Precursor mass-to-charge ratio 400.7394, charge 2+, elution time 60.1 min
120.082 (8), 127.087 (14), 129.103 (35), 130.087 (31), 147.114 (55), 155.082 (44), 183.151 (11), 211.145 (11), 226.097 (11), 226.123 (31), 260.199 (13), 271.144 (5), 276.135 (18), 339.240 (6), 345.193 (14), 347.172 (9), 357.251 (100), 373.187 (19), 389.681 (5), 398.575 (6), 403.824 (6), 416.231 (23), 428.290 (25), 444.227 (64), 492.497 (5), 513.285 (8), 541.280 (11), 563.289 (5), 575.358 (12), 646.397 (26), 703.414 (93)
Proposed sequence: PGAFAPLK
Posterior probability: 0.99
PTMs: none; Elemental formula: C39H61N9O9; Mass error: +6.3 ppm; Bond coverage: 7 of 7; Protein: Decorin (DCN, A0A6J0S9P1); Location: 120-127; Taxon: Pogona vitticeps; Observed mass: 799.464 Da; Cleavage: one end was not made by the enzyme; Residues the ladder does not order: none
Assigned peaks: Imm-F 120.082 | a2 127.087 | y1-H2O 129.103 | y1-NH3 130.087 | y1 147.114 | b2 155.082 | int PL-CO 183.151 | int PL 211.145 | b3 226.123 | y2 260.199 | int GAF 276.135 | y3-H2O 339.240 | a4 345.193 | int GAFA 347.172 | y3 357.251 | b4 373.187 | a5 416.231 | y4 428.290 | b5 444.227 | a6 513.285 | b6 541.280 | y5 575.358 | y6 646.397 | y7 703.414

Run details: Organisms in this study: Anolis carolinensis and Pogona vitticeps. Conditions of this sample: material: back skin. The digestion used trypsin. Tandem mass spectra were obtained on Orbitrap Exploris 480 by means of HCD fragmentation.